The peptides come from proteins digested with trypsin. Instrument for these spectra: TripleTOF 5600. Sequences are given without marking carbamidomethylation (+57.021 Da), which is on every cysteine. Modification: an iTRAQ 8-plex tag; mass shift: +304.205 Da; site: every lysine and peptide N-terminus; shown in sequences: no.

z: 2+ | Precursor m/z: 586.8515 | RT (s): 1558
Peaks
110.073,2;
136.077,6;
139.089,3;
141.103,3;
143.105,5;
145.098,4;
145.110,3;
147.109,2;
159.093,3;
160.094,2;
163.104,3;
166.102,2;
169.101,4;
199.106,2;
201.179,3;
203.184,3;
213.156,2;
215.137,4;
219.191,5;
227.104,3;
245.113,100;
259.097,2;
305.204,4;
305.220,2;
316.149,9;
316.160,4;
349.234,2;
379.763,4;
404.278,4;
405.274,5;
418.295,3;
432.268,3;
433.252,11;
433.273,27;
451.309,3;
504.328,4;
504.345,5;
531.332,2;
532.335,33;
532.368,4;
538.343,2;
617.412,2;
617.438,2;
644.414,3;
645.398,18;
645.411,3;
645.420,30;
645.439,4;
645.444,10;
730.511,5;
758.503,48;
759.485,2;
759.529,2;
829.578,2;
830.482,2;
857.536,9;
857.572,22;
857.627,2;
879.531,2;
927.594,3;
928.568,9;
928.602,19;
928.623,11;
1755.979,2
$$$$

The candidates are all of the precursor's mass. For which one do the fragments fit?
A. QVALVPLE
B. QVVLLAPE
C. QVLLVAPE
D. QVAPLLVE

C (QVLLVAPE). Count the b and y ions that match: 2 for A, 6 for B, 8 for C and 2 for D.

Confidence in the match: 0.99
Ions assigned:
ion	m/z
int(VL)	213.16
y2-H2O	227.10
y2	245.11
y3	316.15
a1	405.27
b1	433.27
a2	504.35
b2	532.34
b3	645.42
a4	730.51
b4	758.50
a5	829.58
b5	857.57
b6	928.62